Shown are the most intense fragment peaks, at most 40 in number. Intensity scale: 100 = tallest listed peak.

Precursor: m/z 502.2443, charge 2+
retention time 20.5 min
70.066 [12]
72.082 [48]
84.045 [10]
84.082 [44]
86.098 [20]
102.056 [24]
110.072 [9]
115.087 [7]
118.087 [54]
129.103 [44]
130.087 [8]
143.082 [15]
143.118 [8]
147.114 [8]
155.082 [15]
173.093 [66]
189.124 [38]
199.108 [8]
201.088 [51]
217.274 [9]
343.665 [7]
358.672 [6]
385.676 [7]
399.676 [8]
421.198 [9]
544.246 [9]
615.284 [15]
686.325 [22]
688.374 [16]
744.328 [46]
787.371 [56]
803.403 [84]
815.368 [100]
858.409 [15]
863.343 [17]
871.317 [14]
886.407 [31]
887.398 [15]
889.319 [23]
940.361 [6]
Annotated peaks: 72.082 Imm-V; 84.045 Imm-E-H2O; 102.056 Imm-E; 115.087 internal AA-CO; 118.087 y1; 143.082 internal AA; 173.093 a2; 189.124 y2; 201.088 b2; 399.676 b8-NH3++; 688.374 y7; 744.328 b7; 787.371 a8; 803.403 y8; 815.368 b8; 858.409 a9; 886.407 b9
Best match: AEDGRSQAAV
Certainty: 0.99
Modifications: none
Chemical formula: C39H66N14O17
Calculated mass: 1002.4730 Da
Mass error: +1.0 ppm
Intensity explained: 67%
Bonds covered: 5 of 9
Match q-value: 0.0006
From protein: Polyamine-transporting ATPase 13A2 (ATP13A2, Q9NQ11)

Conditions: The biological material was derived from Homo sapiens. Conditions of this sample: extract: MHC class I immunoprecipitated peptides. The peptides were not produced by a protease digestion step. Measurements were performed with orbitrap as the instrument.